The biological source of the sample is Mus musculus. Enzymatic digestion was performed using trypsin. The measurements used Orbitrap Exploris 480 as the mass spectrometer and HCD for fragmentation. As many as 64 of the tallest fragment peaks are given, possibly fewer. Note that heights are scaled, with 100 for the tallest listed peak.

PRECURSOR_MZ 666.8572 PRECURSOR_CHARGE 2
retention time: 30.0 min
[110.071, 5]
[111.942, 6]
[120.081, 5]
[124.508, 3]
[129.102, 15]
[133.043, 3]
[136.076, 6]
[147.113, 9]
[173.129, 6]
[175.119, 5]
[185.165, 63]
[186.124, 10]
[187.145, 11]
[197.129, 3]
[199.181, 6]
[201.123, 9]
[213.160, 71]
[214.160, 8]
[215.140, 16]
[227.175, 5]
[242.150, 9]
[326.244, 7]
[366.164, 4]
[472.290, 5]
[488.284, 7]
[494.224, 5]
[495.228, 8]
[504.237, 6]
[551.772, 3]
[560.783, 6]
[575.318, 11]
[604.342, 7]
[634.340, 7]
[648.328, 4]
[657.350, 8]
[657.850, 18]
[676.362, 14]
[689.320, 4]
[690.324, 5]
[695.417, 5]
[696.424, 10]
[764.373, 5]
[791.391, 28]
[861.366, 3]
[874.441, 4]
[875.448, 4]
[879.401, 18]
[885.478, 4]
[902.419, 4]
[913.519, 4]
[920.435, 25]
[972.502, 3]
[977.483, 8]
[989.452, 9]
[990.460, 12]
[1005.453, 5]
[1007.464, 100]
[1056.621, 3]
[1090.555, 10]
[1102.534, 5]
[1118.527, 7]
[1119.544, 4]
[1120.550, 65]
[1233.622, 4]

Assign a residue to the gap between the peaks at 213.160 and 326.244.
A gap of 113.084 fits leucine or isoleucine (L/I), residue mass 113.084.

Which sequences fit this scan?
VLLSEDTSGGNIK, probability 99%

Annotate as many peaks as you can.
129.10: y1-H2O; 147.11: y1; 173.13: int LS-CO; 185.17: a2; 199.18: int LL-CO; 201.12: int LS; 213.16: b2; 227.18: int LL; 326.24: b3; 488.28: y5; 495.23: y10-H2O^2; 504.24: y10^2; 551.77: y11-H2O^2; 560.78: y11^2; 575.32: y6; 657.35: b6; 657.85: parent-H2O^2; 676.36: y7; 791.39: y8; 902.42: y9-H2O; 920.44: y9; 989.45: y10-H2O; 1007.46: y10; 1102.53: y11-H2O; 1120.55: y11

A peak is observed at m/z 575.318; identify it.
m/z 575.318 represents y6, namely the last 6 residues (SGGNIK), charge 1+.

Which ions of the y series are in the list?
y1, y5, y6, y7, y8, y9, y10 and y11.